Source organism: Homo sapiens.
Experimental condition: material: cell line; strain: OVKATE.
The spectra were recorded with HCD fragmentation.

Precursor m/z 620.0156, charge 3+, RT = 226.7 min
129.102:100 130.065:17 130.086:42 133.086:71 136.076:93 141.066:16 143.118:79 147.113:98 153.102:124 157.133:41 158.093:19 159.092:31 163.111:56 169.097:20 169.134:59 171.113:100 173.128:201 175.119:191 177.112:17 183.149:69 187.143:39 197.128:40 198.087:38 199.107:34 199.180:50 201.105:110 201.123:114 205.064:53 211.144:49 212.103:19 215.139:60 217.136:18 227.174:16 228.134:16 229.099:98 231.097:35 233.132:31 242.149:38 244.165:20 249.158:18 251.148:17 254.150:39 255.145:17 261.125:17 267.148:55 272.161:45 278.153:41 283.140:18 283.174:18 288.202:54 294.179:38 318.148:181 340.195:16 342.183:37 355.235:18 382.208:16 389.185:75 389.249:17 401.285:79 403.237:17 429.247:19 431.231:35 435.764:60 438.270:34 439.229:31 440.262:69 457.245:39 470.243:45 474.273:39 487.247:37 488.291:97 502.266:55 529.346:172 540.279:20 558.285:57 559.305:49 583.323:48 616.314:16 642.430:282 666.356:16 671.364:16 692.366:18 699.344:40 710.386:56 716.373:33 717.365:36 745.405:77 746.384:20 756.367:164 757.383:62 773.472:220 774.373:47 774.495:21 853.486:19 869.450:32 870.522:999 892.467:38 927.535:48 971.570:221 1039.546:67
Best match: LGM[+15.9949]IAGGTGITPMLQLIR
Probability correct: 0.99
Runners-up: n/a
PTMs: oxidation on M3; Molecular formula: C81H144N22O23S2; Mass error: +1.8 ppm; Bond coverage: 15 of 17; Observed mass: 1857.025 Da
Fragment assignments: a2 at 143.118 | b2-H2O at 153.102 | y1-NH3 at 158.093 | b2 at 171.113 | y1 at 175.119 | internal-IT-CO at 187.143 | internal-IT-H2O at 197.128 | internal-TP at 199.107 | internal-LI-CO at 199.180 | internal-PM-CO at 201.105 | internal-GM[+15.9949] at 205.064 | internal-IT at 215.139 | internal-LI at 227.174 | internal-PM at 229.099 | internal-M[+15.9949]I-CO at 233.132 | internal-LQ at 242.149 | b3-CH4SO at 254.150 | internal-M[+15.9949]I at 261.125 | internal-TGI at 272.161 | y2 at 288.202 | b3 at 318.148 | internal-PML at 342.183 | internal-LQL at 355.235 | internal-GM[+15.9949]IA at 389.185 | y3 at 401.285 | a4 at 403.237 | b4 at 431.231 | y7++ at 435.764 | b5-CH4SO at 438.270 | internal-PMLQ at 470.243 | a5 at 474.273 | b5 at 502.266 | y4 at 529.346 | internal-PMLQL at 583.323 | b7 at 616.314 | y5 at 642.430 | b8-H2O at 699.344 | b9-CH4SO at 710.386 | b8 at 717.365 | a9 at 746.384 | b9-H2O at 756.367 | y6 at 773.472 | b9 at 774.373 | y7-NH3 at 853.486 | b10-H2O at 869.450 | y7 at 870.522 | y8 at 971.570